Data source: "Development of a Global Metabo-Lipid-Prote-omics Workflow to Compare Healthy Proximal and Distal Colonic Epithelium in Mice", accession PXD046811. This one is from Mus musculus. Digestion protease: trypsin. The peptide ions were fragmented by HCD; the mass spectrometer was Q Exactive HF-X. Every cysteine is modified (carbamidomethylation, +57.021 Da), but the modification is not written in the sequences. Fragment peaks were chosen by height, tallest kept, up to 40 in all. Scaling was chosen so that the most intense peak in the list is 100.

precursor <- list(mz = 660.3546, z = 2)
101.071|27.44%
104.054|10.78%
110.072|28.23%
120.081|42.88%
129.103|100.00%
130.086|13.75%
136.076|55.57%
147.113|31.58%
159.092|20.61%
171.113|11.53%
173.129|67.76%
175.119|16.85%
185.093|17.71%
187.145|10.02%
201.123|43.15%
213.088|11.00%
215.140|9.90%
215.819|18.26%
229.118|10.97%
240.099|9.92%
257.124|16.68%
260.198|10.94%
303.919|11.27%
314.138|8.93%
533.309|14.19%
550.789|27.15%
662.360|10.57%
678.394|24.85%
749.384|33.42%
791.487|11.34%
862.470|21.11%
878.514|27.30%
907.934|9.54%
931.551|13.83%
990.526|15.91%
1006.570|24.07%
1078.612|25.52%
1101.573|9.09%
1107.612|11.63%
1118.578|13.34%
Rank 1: DPTGASIALFTAR [90%]
Modifications: none
Formula: C58H94N16O19
Matched intensity: 23%
From protein: Tyrosine-protein phosphatase non-receptor type 9 (Ptpn9, O35239)
Location: 103-115
Organism: Mus musculus
Peak labels:
Imm-F 120.081
y(1) 175.119
a(2) 185.093
b(2) 213.088
b(3) 314.138
y(6) 678.394
y(7) 791.487
y(8) 878.514
y(9)-H2O 931.551
y(10) 1006.570
y(11) 1107.612
Probable second peptide in the scan: SIQQLSESWLK, 2+, precursor 659.85. Ions: y(1) 147.113, b(2) 201.123, y(2) 260.198, y(4) 533.309, y(6) 749.384, y(7) 862.470, y(8) 990.526